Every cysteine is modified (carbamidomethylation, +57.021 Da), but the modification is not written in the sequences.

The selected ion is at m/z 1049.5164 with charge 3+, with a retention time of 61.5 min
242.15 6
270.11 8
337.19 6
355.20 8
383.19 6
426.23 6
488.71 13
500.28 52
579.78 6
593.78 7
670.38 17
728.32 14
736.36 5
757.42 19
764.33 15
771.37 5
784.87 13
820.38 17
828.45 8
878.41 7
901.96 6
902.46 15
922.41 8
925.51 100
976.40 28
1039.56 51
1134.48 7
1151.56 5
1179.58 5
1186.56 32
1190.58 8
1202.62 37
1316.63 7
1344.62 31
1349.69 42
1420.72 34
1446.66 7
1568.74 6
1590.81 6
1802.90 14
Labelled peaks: y_4 (500.28), y_6 +GI (670.38), y_7 +S (757.42), y_8 +A (828.45), y_9 +P (925.51), y_10 +N (1039.56), y_11 +Y (1202.62), y_12 +F (1349.69), y_13 +A (1420.72), y_15 +GI (1590.81), y_17 +PD (1802.90), y_17++ (901.96), b_10 (922.41), b_12 +PD (1134.48), b_14 +PL (1344.62), b_24-H2O++ (1186.56), GIA internal (242.15), PDG internal (270.11), SGIP internal (355.20), LPDG internal (383.19), PASGI internal (426.23)
Proposed peptides: {"ASPPSSGSHNPDPLPDGIAFYNPASGIPVER": 0.90}
Calculated monoisotopic mass: 3145.5105 Da | Share of listed intensity explained: 72% | Organism: Frankia alni | Residues the ladder does not order: A1-N10, P11-D12, P13-L14, P15-D16, G17-I18, G26-I27, P28-R31

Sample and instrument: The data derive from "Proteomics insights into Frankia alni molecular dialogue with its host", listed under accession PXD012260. The sample was taken from Frankia alni ACN14a. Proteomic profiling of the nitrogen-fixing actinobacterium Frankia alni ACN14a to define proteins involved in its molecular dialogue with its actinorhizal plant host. Experimental condition: strain: ACN14a. Protease for the digest: trypsin. Instrument | Q Exactive.